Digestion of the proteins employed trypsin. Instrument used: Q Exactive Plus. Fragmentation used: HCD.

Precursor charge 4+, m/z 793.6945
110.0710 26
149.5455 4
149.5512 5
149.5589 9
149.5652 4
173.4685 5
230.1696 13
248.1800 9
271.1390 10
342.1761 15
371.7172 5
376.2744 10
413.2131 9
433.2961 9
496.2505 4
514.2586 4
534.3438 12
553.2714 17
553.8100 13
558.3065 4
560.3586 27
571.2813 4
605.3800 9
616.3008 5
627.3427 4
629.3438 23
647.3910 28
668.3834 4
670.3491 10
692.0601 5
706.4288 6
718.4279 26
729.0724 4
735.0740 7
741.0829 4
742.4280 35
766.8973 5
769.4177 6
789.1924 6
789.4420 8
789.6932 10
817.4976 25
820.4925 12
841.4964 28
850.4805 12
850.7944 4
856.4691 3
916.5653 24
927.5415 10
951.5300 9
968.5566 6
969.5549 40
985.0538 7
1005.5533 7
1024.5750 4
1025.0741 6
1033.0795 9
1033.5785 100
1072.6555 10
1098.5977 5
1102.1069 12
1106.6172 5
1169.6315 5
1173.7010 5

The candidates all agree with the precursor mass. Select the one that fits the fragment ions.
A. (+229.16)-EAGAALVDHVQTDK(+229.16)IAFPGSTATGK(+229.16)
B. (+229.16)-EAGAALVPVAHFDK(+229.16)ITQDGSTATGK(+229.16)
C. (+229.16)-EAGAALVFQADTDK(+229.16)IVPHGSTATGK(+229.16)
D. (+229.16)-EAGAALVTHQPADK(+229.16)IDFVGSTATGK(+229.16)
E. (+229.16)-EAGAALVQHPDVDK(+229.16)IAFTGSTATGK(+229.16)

E, namely (+229.16)-EAGAALVQHPDVDK(+229.16)IAFTGSTATGK(+229.16).

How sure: firm, 99%
Peak identities: 110.0710 [Imm-H] | 230.1696 [whole tag] | 271.1390 [internal AGAA] | 376.2744 [y(1)] | 433.2961 [y(2)] | 534.3438 [y(3)] | 553.8100 [b(9)^2] | 558.3065 [b(4)] | 605.3800 [y(4)] | 629.3438 [b(5)] | 668.3834 [b(15)^3] | 692.0601 [b(16)^3] | 706.4288 [y(5)] | 735.0740 [y(17)^3] | 741.0829 [b(17)^3] | 742.4280 [b(6)] | 766.8973 [b(13)^2] | 789.1924 [p-18^4] | 789.4420 [p-17^4] | 789.6932 [p-17^4 13C] | 820.4925 [y(12)^2] | 841.4964 [b(7)] | 850.4805 [y(7)] | 856.4691 [b(21)^3] | 927.5415 [y(14)^2] | 951.5300 [y(8)] | 969.5549 [b(8)] | 985.0538 [y(15)^2] | 1024.5750 [y(16)-18^2] | 1025.0741 [y(16)-17^2] | 1033.5785 [y(16)^2] | 1098.5977 [y(9)] | 1102.1069 [y(17)^2] | 1106.6172 [b(9)] | 1169.6315 [y(10)]